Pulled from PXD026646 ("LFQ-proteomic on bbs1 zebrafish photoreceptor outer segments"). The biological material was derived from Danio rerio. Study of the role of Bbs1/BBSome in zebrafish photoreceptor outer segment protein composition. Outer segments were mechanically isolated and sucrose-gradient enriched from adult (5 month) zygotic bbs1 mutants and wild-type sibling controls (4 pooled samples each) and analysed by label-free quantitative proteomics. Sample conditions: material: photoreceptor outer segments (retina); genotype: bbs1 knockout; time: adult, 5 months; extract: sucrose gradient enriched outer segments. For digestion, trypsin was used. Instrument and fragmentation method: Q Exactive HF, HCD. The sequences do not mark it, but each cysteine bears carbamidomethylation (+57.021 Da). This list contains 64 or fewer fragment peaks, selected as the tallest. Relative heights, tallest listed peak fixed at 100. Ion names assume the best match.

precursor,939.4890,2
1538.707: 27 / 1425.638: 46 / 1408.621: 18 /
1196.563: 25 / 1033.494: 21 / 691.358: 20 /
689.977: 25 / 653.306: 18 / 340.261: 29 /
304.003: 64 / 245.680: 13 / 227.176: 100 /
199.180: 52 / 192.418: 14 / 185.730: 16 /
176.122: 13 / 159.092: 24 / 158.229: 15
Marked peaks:
1033.494 y9+
1196.563 y10+ +Y
1425.638 y12+ +ND
1538.707 y13+ +L
227.176 b2+ +LI
340.261 b3+ +I
1408.621 y12-NH3+
199.180 a2+
159.092 W immonium
Matches:
- LIILNDYDQVSEWAAK	90%
Elemental formula: C86H132N20O27 | Calculated mass: 1876.9571 Da | Intensity explained: 63% | Backbone bonds with an ion: 5 of 15 | Source protein: Glucosamine-6-phosphate isomerase 1 isoform X1 (gnpda1, A0AC58H6B4) | Order not shown by the fragments: N5-D6, D8-K16